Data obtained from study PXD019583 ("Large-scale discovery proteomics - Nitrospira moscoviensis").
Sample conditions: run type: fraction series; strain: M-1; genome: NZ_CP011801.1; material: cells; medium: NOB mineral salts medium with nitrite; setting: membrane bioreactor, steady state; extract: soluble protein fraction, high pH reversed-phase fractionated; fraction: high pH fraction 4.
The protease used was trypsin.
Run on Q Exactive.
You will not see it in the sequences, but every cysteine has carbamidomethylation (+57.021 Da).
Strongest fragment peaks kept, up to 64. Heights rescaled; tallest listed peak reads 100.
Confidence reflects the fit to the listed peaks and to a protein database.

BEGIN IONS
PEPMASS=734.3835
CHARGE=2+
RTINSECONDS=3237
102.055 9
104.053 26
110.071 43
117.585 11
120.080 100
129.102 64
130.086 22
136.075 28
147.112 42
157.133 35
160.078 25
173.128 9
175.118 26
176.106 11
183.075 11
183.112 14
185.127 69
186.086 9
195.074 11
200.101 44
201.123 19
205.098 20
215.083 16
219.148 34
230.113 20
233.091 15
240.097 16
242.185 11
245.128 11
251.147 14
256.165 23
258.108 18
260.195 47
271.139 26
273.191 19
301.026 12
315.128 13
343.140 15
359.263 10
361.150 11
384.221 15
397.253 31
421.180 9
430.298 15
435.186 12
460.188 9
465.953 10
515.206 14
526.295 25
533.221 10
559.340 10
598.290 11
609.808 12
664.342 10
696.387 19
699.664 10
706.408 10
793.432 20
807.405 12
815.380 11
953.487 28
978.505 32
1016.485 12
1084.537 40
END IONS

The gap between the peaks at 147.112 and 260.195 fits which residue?
Delta = 113.083; match: leucine or isoleucine (L/I) (residue mass 113.084).

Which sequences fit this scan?
LAAQMEQAVEHLK
Match confidence: 0.99

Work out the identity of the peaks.
immonium E: 102.055
immonium M: 104.053
immonium H: 110.071
y1-H2O+: 129.102
y1-NH3+: 130.086
y1+: 147.112
a2+: 157.133
b2+: 185.127
y2-H2O+: 242.185
b3+: 256.165
y2+: 260.195
internal-AAQ: 271.139
b4+: 384.221
y3+: 397.253
y4+: 526.295
y10-NH3++: 598.290
y9+: 1084.537
Apparently also in the isolation window: MTQEGQSFEAVLK/2 at m/z 734.35, with b2+ 233.091, y3+ 359.263, b3+ 361.150, y4+ 430.298, y5+ 559.340, y6+ 706.408